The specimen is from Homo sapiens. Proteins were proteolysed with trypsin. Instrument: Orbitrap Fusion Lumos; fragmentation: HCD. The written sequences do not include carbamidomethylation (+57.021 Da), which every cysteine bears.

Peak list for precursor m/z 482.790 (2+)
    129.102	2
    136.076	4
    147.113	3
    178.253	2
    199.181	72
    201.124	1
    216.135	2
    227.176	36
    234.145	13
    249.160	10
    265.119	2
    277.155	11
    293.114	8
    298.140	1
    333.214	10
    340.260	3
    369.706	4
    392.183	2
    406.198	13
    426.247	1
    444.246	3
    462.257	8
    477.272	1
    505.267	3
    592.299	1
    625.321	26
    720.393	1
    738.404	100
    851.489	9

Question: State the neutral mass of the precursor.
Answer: With 1.00728 as the proton mass, (m/z − 1.00728) × 2 = 963.565 Da.

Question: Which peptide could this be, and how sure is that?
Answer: LLIYAASTL - 0.90

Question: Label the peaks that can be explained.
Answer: 462.26 -> y5; 625.32 -> y6; 738.40 -> y7; 851.49 -> y8; 227.18 -> b2; 340.26 -> b3; 444.25 -> y5-H2O; 720.39 -> y7-H2O; 199.18 -> a2; 249.16 -> internal IY-CO; 277.16 -> internal IY; 136.08 -> immonium Y

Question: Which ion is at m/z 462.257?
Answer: You are looking at y5 at m/z 462.257, which corresponds to the last 5 residues (AASTL), charge 1+.

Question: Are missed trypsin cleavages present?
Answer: None present.